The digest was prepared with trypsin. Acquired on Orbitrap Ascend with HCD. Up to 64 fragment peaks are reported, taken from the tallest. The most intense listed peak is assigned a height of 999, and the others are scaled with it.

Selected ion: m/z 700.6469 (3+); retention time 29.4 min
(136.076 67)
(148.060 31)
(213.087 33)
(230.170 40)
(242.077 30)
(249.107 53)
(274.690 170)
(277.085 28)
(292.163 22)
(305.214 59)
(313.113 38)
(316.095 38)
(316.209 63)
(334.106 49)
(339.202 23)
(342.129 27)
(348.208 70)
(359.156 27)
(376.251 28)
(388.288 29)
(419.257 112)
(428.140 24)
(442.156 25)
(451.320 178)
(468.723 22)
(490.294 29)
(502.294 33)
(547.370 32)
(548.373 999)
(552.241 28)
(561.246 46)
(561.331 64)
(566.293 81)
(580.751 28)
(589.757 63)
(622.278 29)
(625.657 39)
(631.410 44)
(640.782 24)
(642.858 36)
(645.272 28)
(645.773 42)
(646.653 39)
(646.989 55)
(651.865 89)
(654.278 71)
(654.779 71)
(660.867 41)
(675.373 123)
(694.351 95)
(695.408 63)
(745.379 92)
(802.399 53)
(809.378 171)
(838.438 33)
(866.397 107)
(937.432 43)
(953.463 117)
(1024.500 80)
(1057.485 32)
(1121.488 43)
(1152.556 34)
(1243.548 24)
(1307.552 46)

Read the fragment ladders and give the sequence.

With a charge of 3+, the precursor at m/z 700.6469 amounts to 2098.919 Da as a neutral molecule.

Here is the y series, read from the C-terminus and starting from water plus a proton (19.018):
y1 451.320: +432.302 = K(+304.21)
y2 548.373: +97.053 = P
y3 695.408: +147.035 = M(+15.99)
Beyond the last y ion, up to the whole peptide (MH+): 1404.52 = unidentified residues

Here is the b series, read from the N-terminus and starting from a proton (1.007):
b1 419.257: +418.250 = N with the terminal +304.21
b2 566.293: +147.036 = M(+15.99)
b3 694.351: +128.058 = Q
b4 809.378: +115.027 = D
b5 866.397: +57.019 = G
b6 937.432: +71.035 = A

Given the precursor mass, the b ion at 937.432 and the y ion at 695.408 break bonds that are 468.09 apart: unidentified residues

Reading, N- to C-terminus: (tmtpro)-NM(ox)QDGA<gap 468.09>M(ox)PK(tmtpro) (unresolved stretches are given as masses).

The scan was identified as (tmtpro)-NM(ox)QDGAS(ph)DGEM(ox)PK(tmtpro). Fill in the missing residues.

468.09 = S(ph)DGE (calculated 468.089)
Calculated mass 2098.920 Da; observed 2098.919 Da.

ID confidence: 0.99
Peak labels: 274.69 (y_2^2+) | 277.09 (internal-EM(ox)) | 305.21 (intact tag) | 316.10 (internal-GEM(ox)-H2O) | 316.21 (y_3-CH4SO^2+) | 334.11 (internal-GEM(ox)) | 348.21 (y_3^2+) | 419.26 (b_1) | 451.32 (y_1) | 502.29 (b_2-CH4SO) | 548.37 (y_2) | 566.29 (b_2) | 631.41 (y_3-CH4SO) | 694.35 (b_3) | 695.41 (y_3) | 745.38 (b_4-CH4SO) | 802.40 (b_5-CH4SO) | 809.38 (b_4) | 866.40 (b_5) | 937.43 (b_6) | 1121.49 (b_8-H3PO4) | 1307.55 (b_10-H3PO4)